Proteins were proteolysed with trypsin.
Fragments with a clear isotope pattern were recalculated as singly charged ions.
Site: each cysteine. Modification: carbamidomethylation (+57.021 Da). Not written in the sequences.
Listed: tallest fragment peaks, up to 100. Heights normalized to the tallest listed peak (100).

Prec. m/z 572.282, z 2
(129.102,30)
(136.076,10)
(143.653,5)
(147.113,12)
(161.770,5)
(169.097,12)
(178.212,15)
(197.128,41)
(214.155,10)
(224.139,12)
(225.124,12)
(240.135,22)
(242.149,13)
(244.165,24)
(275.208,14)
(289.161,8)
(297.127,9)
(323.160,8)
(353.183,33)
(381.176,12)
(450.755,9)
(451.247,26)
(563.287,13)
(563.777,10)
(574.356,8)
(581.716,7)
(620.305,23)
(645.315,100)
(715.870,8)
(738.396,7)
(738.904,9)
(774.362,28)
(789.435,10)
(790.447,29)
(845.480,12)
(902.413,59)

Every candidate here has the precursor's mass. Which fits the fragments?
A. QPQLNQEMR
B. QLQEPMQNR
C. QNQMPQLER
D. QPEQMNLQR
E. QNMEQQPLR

Answer: B
Matches among the b and y ions: 0 for A, 6 for B, 0 for C, 0 for D and 0 for E.

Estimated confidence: secure
Ions assigned:
- 214.155: a_2
- 224.139: b_2-H2O
- 225.124: b_2-NH3
- 242.149: b_2
- 289.161: y_2
- 323.160: y_5++
- 353.183: b_3-NH3
- 645.315: y_5
- 774.362: y_6
- 902.413: y_7